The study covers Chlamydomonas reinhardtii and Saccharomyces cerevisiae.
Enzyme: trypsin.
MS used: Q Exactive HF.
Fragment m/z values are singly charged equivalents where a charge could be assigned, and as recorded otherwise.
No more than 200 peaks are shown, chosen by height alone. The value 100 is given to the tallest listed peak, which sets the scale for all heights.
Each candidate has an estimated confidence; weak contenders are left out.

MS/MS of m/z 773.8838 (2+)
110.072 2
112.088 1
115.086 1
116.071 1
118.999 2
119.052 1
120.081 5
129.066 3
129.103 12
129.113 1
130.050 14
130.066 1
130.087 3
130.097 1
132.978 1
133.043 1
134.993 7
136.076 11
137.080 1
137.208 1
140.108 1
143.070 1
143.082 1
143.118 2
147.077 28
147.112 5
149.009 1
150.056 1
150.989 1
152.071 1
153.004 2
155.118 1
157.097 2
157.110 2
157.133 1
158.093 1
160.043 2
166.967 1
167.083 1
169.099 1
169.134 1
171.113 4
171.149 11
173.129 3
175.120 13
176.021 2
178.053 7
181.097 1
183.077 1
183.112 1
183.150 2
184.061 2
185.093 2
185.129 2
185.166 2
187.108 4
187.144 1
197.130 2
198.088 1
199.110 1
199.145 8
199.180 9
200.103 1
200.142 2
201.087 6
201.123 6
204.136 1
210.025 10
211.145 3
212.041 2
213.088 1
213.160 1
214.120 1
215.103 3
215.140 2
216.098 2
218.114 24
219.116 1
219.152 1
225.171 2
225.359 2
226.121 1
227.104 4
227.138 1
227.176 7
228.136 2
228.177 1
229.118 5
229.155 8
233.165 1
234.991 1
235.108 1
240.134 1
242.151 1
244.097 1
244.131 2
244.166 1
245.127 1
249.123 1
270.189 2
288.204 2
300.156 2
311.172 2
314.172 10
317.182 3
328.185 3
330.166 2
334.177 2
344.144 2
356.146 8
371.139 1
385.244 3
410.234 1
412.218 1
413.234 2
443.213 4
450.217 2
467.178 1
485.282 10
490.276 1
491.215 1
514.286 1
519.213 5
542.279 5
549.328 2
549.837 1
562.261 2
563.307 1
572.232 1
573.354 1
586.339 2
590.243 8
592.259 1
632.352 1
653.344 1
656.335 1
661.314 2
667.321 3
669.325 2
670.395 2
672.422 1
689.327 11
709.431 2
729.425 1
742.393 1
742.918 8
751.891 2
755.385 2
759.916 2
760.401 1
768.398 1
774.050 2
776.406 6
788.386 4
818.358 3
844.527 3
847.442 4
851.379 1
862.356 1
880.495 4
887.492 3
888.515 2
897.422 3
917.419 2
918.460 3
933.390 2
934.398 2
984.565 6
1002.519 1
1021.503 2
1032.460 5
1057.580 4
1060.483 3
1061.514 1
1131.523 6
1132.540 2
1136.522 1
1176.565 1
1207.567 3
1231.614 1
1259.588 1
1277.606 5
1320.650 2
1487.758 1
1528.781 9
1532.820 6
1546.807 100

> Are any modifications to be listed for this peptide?
Nope.

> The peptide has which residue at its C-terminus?
Q = glutamine.

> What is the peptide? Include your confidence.
VVDVEPEEYAVVAQ (firm, 99%)

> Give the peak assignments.
129.066 y(1)-H2O, 130.050 y(1)-NH3, 136.076 Y immonium, 137.080 Y immonium iso1, 147.077 y(1), 171.149 a(2), 199.145 b(2), 200.103 y(2)-H2O, 201.087 y(2)-NH3, 218.114 y(2), 219.116 y(2) iso1, 300.156 y(3)-NH3, 314.172 b(3), 317.182 y(3), 334.177 internal YAV, 344.144 internal DVE, 356.146 internal EPE, 443.213 internal VDVE, 514.286 a(5), 519.213 internal PEEY, 542.279 b(5), 590.243 internal PEEYA, 897.422 b(8), 1060.483 b(9), 1131.523 b(10)

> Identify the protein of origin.
Cell division control protein 48 (CDC48, P25694, Saccharomyces cerevisiae), residues 175 to 188.

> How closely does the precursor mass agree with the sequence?
Using the theoretical m/z of 773.8854, one obtains an error of -2.1 ppm.

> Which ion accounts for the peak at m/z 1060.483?
The ion b(9) gives the peak at m/z 1060.483; it corresponds to the first 9 residues (VVDVEPEEY), charge 1+.

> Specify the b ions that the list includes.
b2, b3, b5, b8, b9 and b10.